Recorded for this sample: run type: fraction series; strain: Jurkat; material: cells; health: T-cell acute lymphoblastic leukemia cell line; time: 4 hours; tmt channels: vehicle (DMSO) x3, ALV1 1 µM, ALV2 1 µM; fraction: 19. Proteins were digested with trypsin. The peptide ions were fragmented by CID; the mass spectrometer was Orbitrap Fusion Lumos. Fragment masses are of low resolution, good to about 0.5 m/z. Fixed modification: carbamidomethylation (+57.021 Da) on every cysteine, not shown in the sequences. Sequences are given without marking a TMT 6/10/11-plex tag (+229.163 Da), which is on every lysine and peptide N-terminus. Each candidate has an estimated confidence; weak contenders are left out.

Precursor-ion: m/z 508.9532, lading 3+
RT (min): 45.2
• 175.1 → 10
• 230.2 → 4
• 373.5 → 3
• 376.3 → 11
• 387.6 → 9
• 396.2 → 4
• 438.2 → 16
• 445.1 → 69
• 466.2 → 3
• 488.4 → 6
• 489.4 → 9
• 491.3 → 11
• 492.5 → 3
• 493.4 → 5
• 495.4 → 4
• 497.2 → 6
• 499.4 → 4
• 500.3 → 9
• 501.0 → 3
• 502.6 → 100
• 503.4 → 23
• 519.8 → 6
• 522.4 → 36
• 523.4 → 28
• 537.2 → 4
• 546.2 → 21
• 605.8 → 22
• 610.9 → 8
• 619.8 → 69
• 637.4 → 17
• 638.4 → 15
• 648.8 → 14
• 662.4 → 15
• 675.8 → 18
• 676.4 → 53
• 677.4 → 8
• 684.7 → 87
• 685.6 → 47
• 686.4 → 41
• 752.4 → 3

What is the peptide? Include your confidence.
GKEDDSFLR
Confidence in the match: very strong, 99%

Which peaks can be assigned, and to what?
b5++ = 502.6, y8++ or b7++ = 619.8, b4++ = 445.1, y4 = 522.4, prec-H2O+++ = 503.4, b6++ = 546.2, b8++ = 675.8, y5 = 637.4, y1 = 175.1, b3++ = 387.6, b5-H2O++ = 493.4, y6 = 752.4

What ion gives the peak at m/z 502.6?
Ion: b5++. m/z: 502.6. Corresponds to the first 5 residues (GKEDD), charge 2+.